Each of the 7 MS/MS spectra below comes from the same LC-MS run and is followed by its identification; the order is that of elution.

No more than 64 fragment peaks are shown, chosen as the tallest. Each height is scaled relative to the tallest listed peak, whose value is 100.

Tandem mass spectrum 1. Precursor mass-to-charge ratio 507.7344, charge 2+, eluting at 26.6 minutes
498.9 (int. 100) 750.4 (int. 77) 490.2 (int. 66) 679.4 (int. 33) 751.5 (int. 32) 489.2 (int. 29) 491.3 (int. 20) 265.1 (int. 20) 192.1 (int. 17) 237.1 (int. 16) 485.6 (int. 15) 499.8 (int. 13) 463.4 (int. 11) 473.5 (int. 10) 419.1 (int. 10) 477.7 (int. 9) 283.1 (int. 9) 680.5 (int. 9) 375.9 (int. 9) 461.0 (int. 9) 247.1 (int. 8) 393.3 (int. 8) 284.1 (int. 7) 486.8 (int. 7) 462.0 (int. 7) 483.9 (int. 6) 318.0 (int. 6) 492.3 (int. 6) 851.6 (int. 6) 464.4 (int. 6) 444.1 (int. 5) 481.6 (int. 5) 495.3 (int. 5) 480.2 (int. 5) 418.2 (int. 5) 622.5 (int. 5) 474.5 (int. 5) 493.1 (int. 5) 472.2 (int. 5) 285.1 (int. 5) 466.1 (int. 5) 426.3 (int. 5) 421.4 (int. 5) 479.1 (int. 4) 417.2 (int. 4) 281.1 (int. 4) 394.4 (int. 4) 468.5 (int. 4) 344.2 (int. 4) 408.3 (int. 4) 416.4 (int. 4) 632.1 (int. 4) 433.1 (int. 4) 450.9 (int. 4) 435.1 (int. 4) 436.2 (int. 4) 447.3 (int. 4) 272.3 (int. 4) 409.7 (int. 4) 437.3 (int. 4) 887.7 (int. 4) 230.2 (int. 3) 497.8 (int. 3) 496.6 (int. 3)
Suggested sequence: YTAGNDFAR
Estimated confidence: 99%
Other contenders: n/a
Annotated peaks:
498.9 (int. 100) [precursor-H2O 2+] 750.4 (int. 77) [y7] 490.2 (int. 66) [b5-NH3] 679.4 (int. 33) [y6] 751.5 (int. 32) [y7 isotope] 489.2 (int. 29) [unassigned] 491.3 (int. 20) [unassigned] 265.1 (int. 20) [b2] 192.1 (int. 17) [unassigned] 237.1 (int. 16) [a2] 485.6 (int. 15) [unassigned] 499.8 (int. 13) [unassigned] 463.4 (int. 11) [unassigned] 473.5 (int. 10) [unassigned] 419.1 (int. 10) [unassigned] 477.7 (int. 9) [unassigned] 283.1 (int. 9) [unassigned] 680.5 (int. 9) [y6 isotope] 375.9 (int. 9) [y7 2+] 461.0 (int. 9) [unassigned] 247.1 (int. 8) [b2-H2O] 393.3 (int. 8) [unassigned] 284.1 (int. 7) [unassigned] 486.8 (int. 7) [unassigned] 462.0 (int. 7) [unassigned] 483.9 (int. 6) [unassigned] 318.0 (int. 6) [unassigned] 492.3 (int. 6) [unassigned] 851.6 (int. 6) [unassigned] 464.4 (int. 6) [unassigned] 444.1 (int. 5) [unassigned] 481.6 (int. 5) [unassigned] 495.3 (int. 5) [unassigned] 480.2 (int. 5) [unassigned] 418.2 (int. 5) [unassigned] 622.5 (int. 5) [unassigned] 474.5 (int. 5) [unassigned] 493.1 (int. 5) [unassigned] 472.2 (int. 5) [unassigned] 285.1 (int. 5) [unassigned] 466.1 (int. 5) [unassigned] 426.3 (int. 5) [y8 2+] 421.4 (int. 5) [unassigned] 479.1 (int. 4) [unassigned] 417.2 (int. 4) [unassigned] 281.1 (int. 4) [unassigned] 394.4 (int. 4) [unassigned] 468.5 (int. 4) [unassigned] 344.2 (int. 4) [unassigned] 408.3 (int. 4) [unassigned] 416.4 (int. 4) [unassigned] 632.1 (int. 4) [unassigned] 433.1 (int. 4) [unassigned] 450.9 (int. 4) [unassigned] 435.1 (int. 4) [unassigned] 436.2 (int. 4) [unassigned] 447.3 (int. 4) [unassigned] 272.3 (int. 4) [unassigned] 409.7 (int. 4) [unassigned] 437.3 (int. 4) [unassigned] 887.7 (int. 4) [unassigned] 230.2 (int. 3) [unassigned] 497.8 (int. 3) [unassigned] 496.6 (int. 3) [unassigned]

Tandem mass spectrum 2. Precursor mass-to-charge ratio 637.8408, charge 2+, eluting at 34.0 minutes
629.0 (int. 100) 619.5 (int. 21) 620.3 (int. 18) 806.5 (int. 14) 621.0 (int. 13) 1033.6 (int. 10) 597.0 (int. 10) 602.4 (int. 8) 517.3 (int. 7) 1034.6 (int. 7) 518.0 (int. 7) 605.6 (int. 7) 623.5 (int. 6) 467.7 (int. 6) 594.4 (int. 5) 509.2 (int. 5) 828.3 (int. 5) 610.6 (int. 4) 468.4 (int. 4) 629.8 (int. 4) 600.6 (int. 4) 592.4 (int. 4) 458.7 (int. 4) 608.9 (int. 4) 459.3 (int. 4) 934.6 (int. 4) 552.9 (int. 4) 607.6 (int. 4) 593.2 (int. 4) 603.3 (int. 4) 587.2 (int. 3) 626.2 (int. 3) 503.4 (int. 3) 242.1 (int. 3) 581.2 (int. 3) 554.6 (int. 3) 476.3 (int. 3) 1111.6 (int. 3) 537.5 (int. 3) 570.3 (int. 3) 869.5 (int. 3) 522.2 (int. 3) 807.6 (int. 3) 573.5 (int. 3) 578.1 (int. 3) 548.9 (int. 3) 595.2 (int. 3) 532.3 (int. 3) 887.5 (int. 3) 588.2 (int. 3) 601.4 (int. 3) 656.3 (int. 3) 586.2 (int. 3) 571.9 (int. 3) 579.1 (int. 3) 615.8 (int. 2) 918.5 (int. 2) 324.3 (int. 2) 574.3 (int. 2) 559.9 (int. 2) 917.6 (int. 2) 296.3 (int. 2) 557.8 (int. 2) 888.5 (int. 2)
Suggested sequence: QIVQGM(+15.99)VDGAIK
Estimated confidence: 99%
Other contenders: n/a
Annotated peaks:
629.0 (int. 100) [precursor-H2O 2+] 619.5 (int. 21) [unassigned] 620.3 (int. 18) [unassigned] 806.5 (int. 14) [y8] 621.0 (int. 13) [unassigned] 1033.6 (int. 10) [y10] 597.0 (int. 10) [unassigned] 602.4 (int. 8) [y6] 517.3 (int. 7) [unassigned] 1034.6 (int. 7) [y10 isotope] 518.0 (int. 7) [unassigned] 605.6 (int. 7) [unassigned] 623.5 (int. 6) [unassigned] 467.7 (int. 6) [unassigned] 594.4 (int. 5) [unassigned] 509.2 (int. 5) [b5-NH3] 828.3 (int. 5) [unassigned] 610.6 (int. 4) [unassigned] 468.4 (int. 4) [unassigned] 629.8 (int. 4) [unassigned] 600.6 (int. 4) [unassigned] 592.4 (int. 4) [unassigned] 458.7 (int. 4) [unassigned] 608.9 (int. 4) [unassigned] 459.3 (int. 4) [unassigned] 934.6 (int. 4) [y9] 552.9 (int. 4) [unassigned] 607.6 (int. 4) [unassigned] 593.2 (int. 4) [unassigned] 603.3 (int. 4) [y6 isotope] 587.2 (int. 3) [unassigned] 626.2 (int. 3) [unassigned] 503.4 (int. 3) [y5] 242.1 (int. 3) [unassigned] 581.2 (int. 3) [unassigned] 554.6 (int. 3) [unassigned] 476.3 (int. 3) [unassigned] 1111.6 (int. 3) [b11-NH3] 537.5 (int. 3) [unassigned] 570.3 (int. 3) [unassigned] 869.5 (int. 3) [b8-H2O] 522.2 (int. 3) [unassigned] 807.6 (int. 3) [y8 isotope] 573.5 (int. 3) [unassigned] 578.1 (int. 3) [unassigned] 548.9 (int. 3) [unassigned] 595.2 (int. 3) [unassigned] 532.3 (int. 3) [unassigned] 887.5 (int. 3) [b8] 588.2 (int. 3) [unassigned] 601.4 (int. 3) [unassigned] 656.3 (int. 3) [b6-NH3] 586.2 (int. 3) [unassigned] 571.9 (int. 3) [unassigned] 579.1 (int. 3) [unassigned] 615.8 (int. 2) [unassigned] 918.5 (int. 2) [unassigned] 324.3 (int. 2) [b3-NH3] 574.3 (int. 2) [unassigned] 559.9 (int. 2) [unassigned] 917.6 (int. 2) [unassigned] 296.3 (int. 2) [unassigned] 557.8 (int. 2) [unassigned] 888.5 (int. 2) [unassigned]

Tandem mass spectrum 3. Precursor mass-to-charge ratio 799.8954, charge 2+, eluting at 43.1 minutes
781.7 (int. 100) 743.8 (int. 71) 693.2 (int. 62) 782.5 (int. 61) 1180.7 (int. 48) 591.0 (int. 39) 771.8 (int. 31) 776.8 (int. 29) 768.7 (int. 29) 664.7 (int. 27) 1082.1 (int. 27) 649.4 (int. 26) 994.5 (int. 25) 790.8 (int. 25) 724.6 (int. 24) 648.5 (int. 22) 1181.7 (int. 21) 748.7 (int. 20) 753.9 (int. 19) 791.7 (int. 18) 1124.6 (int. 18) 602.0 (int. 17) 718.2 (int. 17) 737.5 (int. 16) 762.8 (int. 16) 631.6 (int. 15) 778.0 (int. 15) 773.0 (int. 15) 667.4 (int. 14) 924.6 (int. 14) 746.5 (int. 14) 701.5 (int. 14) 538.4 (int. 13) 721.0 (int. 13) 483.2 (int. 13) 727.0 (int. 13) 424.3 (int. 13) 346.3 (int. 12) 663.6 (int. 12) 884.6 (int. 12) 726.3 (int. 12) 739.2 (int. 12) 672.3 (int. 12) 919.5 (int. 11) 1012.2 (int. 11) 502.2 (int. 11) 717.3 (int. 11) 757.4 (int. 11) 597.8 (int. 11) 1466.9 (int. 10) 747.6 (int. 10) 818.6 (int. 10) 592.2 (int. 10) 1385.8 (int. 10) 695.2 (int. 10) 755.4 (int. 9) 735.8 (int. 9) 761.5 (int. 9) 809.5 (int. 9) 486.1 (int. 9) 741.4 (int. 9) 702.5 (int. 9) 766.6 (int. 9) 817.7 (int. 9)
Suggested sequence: ITGFGEAQFTEDRK
Estimated confidence: 99%
Other contenders: n/a
Annotated peaks:
781.7 (int. 100) [unassigned] 743.8 (int. 71) [y13 2+] 693.2 (int. 62) [y12 2+] 782.5 (int. 61) [unassigned] 1180.7 (int. 48) [y10] 591.0 (int. 39) [y10 2+] 771.8 (int. 31) [unassigned] 776.8 (int. 29) [unassigned] 768.7 (int. 29) [unassigned] 664.7 (int. 27) [y11 2+] 1082.1 (int. 27) [unassigned] 649.4 (int. 26) [unassigned] 994.5 (int. 25) [y8] 790.8 (int. 25) [unassigned] 724.6 (int. 24) [unassigned] 648.5 (int. 22) [y5] 1181.7 (int. 21) [unassigned] 748.7 (int. 20) [unassigned] 753.9 (int. 19) [unassigned] 791.7 (int. 18) [unassigned] 1124.6 (int. 18) [unassigned] 602.0 (int. 17) [unassigned] 718.2 (int. 17) [unassigned] 737.5 (int. 16) [unassigned] 762.8 (int. 16) [unassigned] 631.6 (int. 15) [unassigned] 778.0 (int. 15) [unassigned] 773.0 (int. 15) [unassigned] 667.4 (int. 14) [unassigned] 924.6 (int. 14) [unassigned] 746.5 (int. 14) [unassigned] 701.5 (int. 14) [unassigned] 538.4 (int. 13) [unassigned] 721.0 (int. 13) [unassigned] 483.2 (int. 13) [unassigned] 727.0 (int. 13) [unassigned] 424.3 (int. 13) [unassigned] 346.3 (int. 12) [unassigned] 663.6 (int. 12) [unassigned] 884.6 (int. 12) [unassigned] 726.3 (int. 12) [unassigned] 739.2 (int. 12) [unassigned] 672.3 (int. 12) [unassigned] 919.5 (int. 11) [unassigned] 1012.2 (int. 11) [unassigned] 502.2 (int. 11) [unassigned] 717.3 (int. 11) [unassigned] 757.4 (int. 11) [unassigned] 597.8 (int. 11) [unassigned] 1466.9 (int. 10) [unassigned] 747.6 (int. 10) [unassigned] 818.6 (int. 10) [unassigned] 592.2 (int. 10) [unassigned] 1385.8 (int. 10) [unassigned] 695.2 (int. 10) [unassigned] 755.4 (int. 9) [unassigned] 735.8 (int. 9) [unassigned] 761.5 (int. 9) [unassigned] 809.5 (int. 9) [unassigned] 486.1 (int. 9) [unassigned] 741.4 (int. 9) [unassigned] 702.5 (int. 9) [unassigned] 766.6 (int. 9) [unassigned] 817.7 (int. 9) [unassigned]

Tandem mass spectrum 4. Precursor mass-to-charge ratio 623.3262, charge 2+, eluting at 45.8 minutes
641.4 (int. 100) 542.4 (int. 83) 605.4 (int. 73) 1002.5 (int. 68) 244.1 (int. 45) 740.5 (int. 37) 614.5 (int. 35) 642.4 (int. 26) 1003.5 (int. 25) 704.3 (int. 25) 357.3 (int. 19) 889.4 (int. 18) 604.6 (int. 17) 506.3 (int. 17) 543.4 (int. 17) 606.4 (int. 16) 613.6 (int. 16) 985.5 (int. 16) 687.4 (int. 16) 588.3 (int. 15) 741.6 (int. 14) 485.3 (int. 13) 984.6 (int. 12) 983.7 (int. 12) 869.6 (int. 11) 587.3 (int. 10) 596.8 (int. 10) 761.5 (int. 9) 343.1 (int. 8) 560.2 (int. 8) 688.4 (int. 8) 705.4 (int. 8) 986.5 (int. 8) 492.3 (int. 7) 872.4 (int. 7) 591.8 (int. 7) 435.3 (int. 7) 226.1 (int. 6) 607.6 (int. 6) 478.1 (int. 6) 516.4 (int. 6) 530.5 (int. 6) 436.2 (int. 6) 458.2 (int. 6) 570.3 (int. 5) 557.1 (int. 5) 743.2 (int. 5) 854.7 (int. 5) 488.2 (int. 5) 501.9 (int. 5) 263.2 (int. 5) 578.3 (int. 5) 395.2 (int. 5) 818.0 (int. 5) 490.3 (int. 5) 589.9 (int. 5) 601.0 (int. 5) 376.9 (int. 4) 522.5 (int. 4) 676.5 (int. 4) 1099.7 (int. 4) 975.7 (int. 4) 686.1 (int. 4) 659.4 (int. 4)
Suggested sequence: FDNEVVGGAIPK
Estimated confidence: 99%
Other contenders: n/a
Annotated peaks:
641.4 (int. 100) [y7] 542.4 (int. 83) [y6] 605.4 (int. 73) [b5] 1002.5 (int. 68) [b10] 244.1 (int. 45) [y2] 740.5 (int. 37) [y8] 614.5 (int. 35) [precursor-H2O 2+] 642.4 (int. 26) [y7 isotope] 1003.5 (int. 25) [b10 isotope] 704.3 (int. 25) [b6] 357.3 (int. 19) [y3] 889.4 (int. 18) [b9] 604.6 (int. 17) [unassigned] 506.3 (int. 17) [b4] 543.4 (int. 17) [y6 isotope] 606.4 (int. 16) [b5 isotope] 613.6 (int. 16) [unassigned] 985.5 (int. 16) [b10-NH3] 687.4 (int. 16) [b6-NH3] 588.3 (int. 15) [b5-NH3] 741.6 (int. 14) [y8 isotope] 485.3 (int. 13) [y5] 984.6 (int. 12) [unassigned] 983.7 (int. 12) [y10] 869.6 (int. 11) [y9] 587.3 (int. 10) [b5-H2O] 596.8 (int. 10) [unassigned] 761.5 (int. 9) [b7] 343.1 (int. 8) [unassigned] 560.2 (int. 8) [unassigned] 688.4 (int. 8) [b6-NH3 isotope] 705.4 (int. 8) [b6 isotope] 986.5 (int. 8) [b10-NH3 isotope] 492.3 (int. 7) [y10 2+] 872.4 (int. 7) [b9-NH3] 591.8 (int. 7) [unassigned] 435.3 (int. 7) [y9 2+] 226.1 (int. 6) [y2-H2O] 607.6 (int. 6) [unassigned] 478.1 (int. 6) [unassigned] 516.4 (int. 6) [unassigned] 530.5 (int. 6) [unassigned] 436.2 (int. 6) [unassigned] 458.2 (int. 6) [unassigned] 570.3 (int. 5) [unassigned] 557.1 (int. 5) [unassigned] 743.2 (int. 5) [unassigned] 854.7 (int. 5) [unassigned] 488.2 (int. 5) [b4-H2O] 501.9 (int. 5) [unassigned] 263.2 (int. 5) [b2] 578.3 (int. 5) [unassigned] 395.2 (int. 5) [unassigned] 818.0 (int. 5) [unassigned] 490.3 (int. 5) [unassigned] 589.9 (int. 5) [unassigned] 601.0 (int. 5) [unassigned] 376.9 (int. 4) [unassigned] 522.5 (int. 4) [unassigned] 676.5 (int. 4) [unassigned] 1099.7 (int. 4) [b11] 975.7 (int. 4) [unassigned] 686.1 (int. 4) [unassigned] 659.4 (int. 4) [unassigned]

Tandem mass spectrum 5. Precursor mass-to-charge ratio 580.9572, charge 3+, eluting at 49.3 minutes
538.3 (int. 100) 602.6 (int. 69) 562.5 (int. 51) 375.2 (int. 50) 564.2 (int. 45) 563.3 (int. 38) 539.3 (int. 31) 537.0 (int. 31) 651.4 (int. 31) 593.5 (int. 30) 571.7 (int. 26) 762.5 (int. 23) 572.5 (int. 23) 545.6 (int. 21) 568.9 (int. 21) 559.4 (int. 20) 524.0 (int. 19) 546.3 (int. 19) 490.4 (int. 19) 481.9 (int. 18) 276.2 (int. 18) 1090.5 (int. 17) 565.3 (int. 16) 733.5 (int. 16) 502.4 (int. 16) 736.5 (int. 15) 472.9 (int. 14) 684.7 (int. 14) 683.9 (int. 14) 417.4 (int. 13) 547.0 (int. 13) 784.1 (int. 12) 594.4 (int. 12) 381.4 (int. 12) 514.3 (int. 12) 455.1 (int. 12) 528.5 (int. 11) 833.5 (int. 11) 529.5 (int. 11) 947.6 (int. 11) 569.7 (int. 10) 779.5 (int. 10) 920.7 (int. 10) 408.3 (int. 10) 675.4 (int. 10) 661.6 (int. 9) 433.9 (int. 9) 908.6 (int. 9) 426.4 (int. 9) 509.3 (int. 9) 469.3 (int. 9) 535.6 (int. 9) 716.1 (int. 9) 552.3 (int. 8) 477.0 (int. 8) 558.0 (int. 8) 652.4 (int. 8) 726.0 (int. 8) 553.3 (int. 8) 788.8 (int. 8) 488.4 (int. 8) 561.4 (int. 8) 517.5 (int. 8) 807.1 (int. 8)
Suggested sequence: GM(+15.99)TQQSLAEQLYVTR
Estimated confidence: 99%
Other contenders: n/a
Annotated peaks:
538.3 (int. 100) [y4] 602.6 (int. 69) [b11 2+] 562.5 (int. 51) [unassigned] 375.2 (int. 50) [y3] 564.2 (int. 45) [unassigned] 563.3 (int. 38) [unassigned] 539.3 (int. 31) [y4 isotope] 537.0 (int. 31) [b10-H2O 2+] 651.4 (int. 31) [y5] 593.5 (int. 30) [unassigned] 571.7 (int. 26) [unassigned] 762.5 (int. 23) [b7 or y6-NH3] 572.5 (int. 23) [unassigned] 545.6 (int. 21) [unassigned] 568.9 (int. 21) [unassigned] 559.4 (int. 20) [unassigned] 524.0 (int. 19) [unassigned] 546.3 (int. 19) [unassigned] 490.4 (int. 19) [y8 2+] 481.9 (int. 18) [unassigned] 276.2 (int. 18) [y2] 1090.5 (int. 17) [b10] 565.3 (int. 16) [unassigned] 733.5 (int. 16) [b13 2+] 502.4 (int. 16) [unassigned] 736.5 (int. 15) [unassigned] 472.9 (int. 14) [b9-H2O 2+] 684.7 (int. 14) [unassigned] 683.9 (int. 14) [b12 2+] 417.4 (int. 13) [b8 2+] 547.0 (int. 13) [unassigned] 784.1 (int. 12) [b14 2+] 594.4 (int. 12) [unassigned] 381.4 (int. 12) [unassigned] 514.3 (int. 12) [unassigned] 455.1 (int. 12) [y7 2+] 528.5 (int. 11) [unassigned] 833.5 (int. 11) [b8 or y14-H2O 2+] 529.5 (int. 11) [unassigned] 947.6 (int. 11) [unassigned] 569.7 (int. 10) [unassigned] 779.5 (int. 10) [y6] 920.7 (int. 10) [unassigned] 408.3 (int. 10) [unassigned] 675.4 (int. 10) [unassigned] 661.6 (int. 9) [unassigned] 433.9 (int. 9) [unassigned] 908.6 (int. 9) [y7] 426.4 (int. 9) [unassigned] 509.3 (int. 9) [unassigned] 469.3 (int. 9) [unassigned] 535.6 (int. 9) [unassigned] 716.1 (int. 9) [unassigned] 552.3 (int. 8) [unassigned] 477.0 (int. 8) [unassigned] 558.0 (int. 8) [unassigned] 652.4 (int. 8) [y5 isotope] 726.0 (int. 8) [unassigned] 553.3 (int. 8) [unassigned] 788.8 (int. 8) [unassigned] 488.4 (int. 8) [unassigned] 561.4 (int. 8) [unassigned] 517.5 (int. 8) [unassigned] 807.1 (int. 8) [unassigned]

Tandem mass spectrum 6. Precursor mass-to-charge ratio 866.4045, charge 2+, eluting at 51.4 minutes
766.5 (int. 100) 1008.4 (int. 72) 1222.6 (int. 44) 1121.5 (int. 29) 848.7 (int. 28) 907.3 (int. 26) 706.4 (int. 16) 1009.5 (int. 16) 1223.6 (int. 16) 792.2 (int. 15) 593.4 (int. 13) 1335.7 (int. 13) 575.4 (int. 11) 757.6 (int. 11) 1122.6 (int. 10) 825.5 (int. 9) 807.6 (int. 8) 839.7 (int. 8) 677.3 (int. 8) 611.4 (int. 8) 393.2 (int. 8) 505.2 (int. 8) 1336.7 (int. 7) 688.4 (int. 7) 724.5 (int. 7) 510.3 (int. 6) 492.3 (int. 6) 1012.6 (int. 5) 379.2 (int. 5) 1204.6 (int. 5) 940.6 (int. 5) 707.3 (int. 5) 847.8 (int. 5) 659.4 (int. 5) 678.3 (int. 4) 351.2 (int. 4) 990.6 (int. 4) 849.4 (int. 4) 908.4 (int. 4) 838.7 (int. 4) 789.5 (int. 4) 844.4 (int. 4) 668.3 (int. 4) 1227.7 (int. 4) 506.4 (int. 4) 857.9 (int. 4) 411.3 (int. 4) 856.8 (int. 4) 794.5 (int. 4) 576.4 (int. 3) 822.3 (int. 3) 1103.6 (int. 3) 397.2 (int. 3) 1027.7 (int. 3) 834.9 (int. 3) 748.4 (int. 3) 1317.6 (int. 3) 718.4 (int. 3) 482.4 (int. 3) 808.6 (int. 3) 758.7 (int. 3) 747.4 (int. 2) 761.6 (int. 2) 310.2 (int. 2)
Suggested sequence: EAPVLTITDDGDGDSAR
Estimated confidence: 99%
Other contenders: n/a
Annotated peaks:
766.5 (int. 100) [y15 2+] 1008.4 (int. 72) [y10] 1222.6 (int. 44) [y12] 1121.5 (int. 29) [y11] 848.7 (int. 28) [unassigned] 907.3 (int. 26) [y9] 706.4 (int. 16) [b7-H2O] 1009.5 (int. 16) [y10 isotope] 1223.6 (int. 16) [y12 isotope] 792.2 (int. 15) [y8] 593.4 (int. 13) [b6-H2O] 1335.7 (int. 13) [y13] 575.4 (int. 11) [unassigned] 757.6 (int. 11) [y15-H2O 2+] 1122.6 (int. 10) [y11 isotope] 825.5 (int. 9) [b8] 807.6 (int. 8) [b8-H2O] 839.7 (int. 8) [unassigned] 677.3 (int. 8) [y7] 611.4 (int. 8) [b6] 393.2 (int. 8) [unassigned] 505.2 (int. 8) [y5] 1336.7 (int. 7) [y13 isotope] 688.4 (int. 7) [unassigned] 724.5 (int. 7) [b7] 510.3 (int. 6) [b5] 492.3 (int. 6) [b5-H2O] 1012.6 (int. 5) [unassigned] 379.2 (int. 5) [b4-H2O] 1204.6 (int. 5) [y12-H2O] 940.6 (int. 5) [b9] 707.3 (int. 5) [b7-H2O isotope] 847.8 (int. 5) [unassigned] 659.4 (int. 5) [unassigned] 678.3 (int. 4) [y7 isotope] 351.2 (int. 4) [unassigned] 990.6 (int. 4) [unassigned] 849.4 (int. 4) [unassigned] 908.4 (int. 4) [y9 isotope] 838.7 (int. 4) [unassigned] 789.5 (int. 4) [unassigned] 844.4 (int. 4) [unassigned] 668.3 (int. 4) [y13 2+] 1227.7 (int. 4) [b12] 506.4 (int. 4) [unassigned] 857.9 (int. 4) [unassigned] 411.3 (int. 4) [unassigned] 856.8 (int. 4) [unassigned] 794.5 (int. 4) [unassigned] 576.4 (int. 3) [unassigned] 822.3 (int. 3) [unassigned] 1103.6 (int. 3) [unassigned] 397.2 (int. 3) [b4] 1027.7 (int. 3) [unassigned] 834.9 (int. 3) [unassigned] 748.4 (int. 3) [unassigned] 1317.6 (int. 3) [y13-H2O] 718.4 (int. 3) [unassigned] 482.4 (int. 3) [a5] 808.6 (int. 3) [b8-H2O isotope] 758.7 (int. 3) [unassigned] 747.4 (int. 2) [unassigned] 761.6 (int. 2) [unassigned] 310.2 (int. 2) [unassigned]

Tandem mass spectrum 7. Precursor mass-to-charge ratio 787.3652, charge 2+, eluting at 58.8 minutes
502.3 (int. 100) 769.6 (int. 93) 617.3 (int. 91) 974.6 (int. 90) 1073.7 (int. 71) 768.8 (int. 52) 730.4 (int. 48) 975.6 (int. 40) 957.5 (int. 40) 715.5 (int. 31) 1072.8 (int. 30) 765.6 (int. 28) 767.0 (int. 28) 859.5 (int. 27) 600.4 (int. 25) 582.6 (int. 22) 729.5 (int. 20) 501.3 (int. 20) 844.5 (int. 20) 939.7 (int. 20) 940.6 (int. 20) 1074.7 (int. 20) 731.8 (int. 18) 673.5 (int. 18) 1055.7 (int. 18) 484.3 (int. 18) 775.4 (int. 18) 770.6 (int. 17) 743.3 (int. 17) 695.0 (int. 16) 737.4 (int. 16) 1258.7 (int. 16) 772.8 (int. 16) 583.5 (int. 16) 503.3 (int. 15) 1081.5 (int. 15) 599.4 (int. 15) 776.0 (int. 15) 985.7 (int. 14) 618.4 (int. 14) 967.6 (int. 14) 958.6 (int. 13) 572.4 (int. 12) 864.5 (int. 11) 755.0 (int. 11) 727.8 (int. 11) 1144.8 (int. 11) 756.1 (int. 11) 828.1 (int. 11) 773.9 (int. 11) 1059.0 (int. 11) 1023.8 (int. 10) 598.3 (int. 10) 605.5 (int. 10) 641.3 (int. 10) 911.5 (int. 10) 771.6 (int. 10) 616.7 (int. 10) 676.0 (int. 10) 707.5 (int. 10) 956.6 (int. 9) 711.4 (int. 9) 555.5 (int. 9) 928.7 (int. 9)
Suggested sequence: DLSNAVDEIDPEEK
Estimated confidence: 99%
Other contenders: n/a
Annotated peaks:
502.3 (int. 100) [y4] 769.6 (int. 93) [unassigned] 617.3 (int. 91) [y5] 974.6 (int. 90) [y8] 1073.7 (int. 71) [y9] 768.8 (int. 52) [unassigned] 730.4 (int. 48) [y6] 975.6 (int. 40) [y8 isotope] 957.5 (int. 40) [b9] 715.5 (int. 31) [b7] 1072.8 (int. 30) [unassigned] 765.6 (int. 28) [unassigned] 767.0 (int. 28) [unassigned] 859.5 (int. 27) [y7] 600.4 (int. 25) [b6] 582.6 (int. 22) [unassigned] 729.5 (int. 20) [unassigned] 501.3 (int. 20) [b5] 844.5 (int. 20) [b8] 939.7 (int. 20) [unassigned] 940.6 (int. 20) [unassigned] 1074.7 (int. 20) [y9 isotope] 731.8 (int. 18) [unassigned] 673.5 (int. 18) [y12 2+] 1055.7 (int. 18) [b10-NH3 or y9-H2O] 484.3 (int. 18) [b5-NH3 or y4-H2O] 775.4 (int. 18) [unassigned] 770.6 (int. 17) [unassigned] 743.3 (int. 17) [unassigned] 695.0 (int. 16) [unassigned] 737.4 (int. 16) [unassigned] 1258.7 (int. 16) [y11] 772.8 (int. 16) [unassigned] 583.5 (int. 16) [unassigned] 503.3 (int. 15) [y4 isotope] 1081.5 (int. 15) [unassigned] 599.4 (int. 15) [unassigned] 776.0 (int. 15) [unassigned] 985.7 (int. 14) [unassigned] 618.4 (int. 14) [y5 isotope] 967.6 (int. 14) [unassigned] 958.6 (int. 13) [b9 isotope] 572.4 (int. 12) [a6] 864.5 (int. 11) [unassigned] 755.0 (int. 11) [unassigned] 727.8 (int. 11) [unassigned] 1144.8 (int. 11) [y10] 756.1 (int. 11) [unassigned] 828.1 (int. 11) [unassigned] 773.9 (int. 11) [unassigned] 1059.0 (int. 11) [unassigned] 1023.8 (int. 10) [unassigned] 598.3 (int. 10) [unassigned] 605.5 (int. 10) [unassigned] 641.3 (int. 10) [unassigned] 911.5 (int. 10) [unassigned] 771.6 (int. 10) [unassigned] 616.7 (int. 10) [unassigned] 676.0 (int. 10) [unassigned] 707.5 (int. 10) [unassigned] 956.6 (int. 9) [y8-H2O] 711.4 (int. 9) [unassigned] 555.5 (int. 9) [unassigned] 928.7 (int. 9) [unassigned]

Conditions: Seven gut bacterial species were grown in YCFA medium with wheat straw fiber or fructose as single cultures, pairwise cultures and four-member consortia to test how community partners reshape each species' proteome. Cell pellets and culture supernatants were profiled by GeLC-MS/MS or fractionated shotgun proteomics. Proteolytic enzyme: trypsin. The fragmentation method was CID. Expect fragment mass errors of up to 0.5 m/z.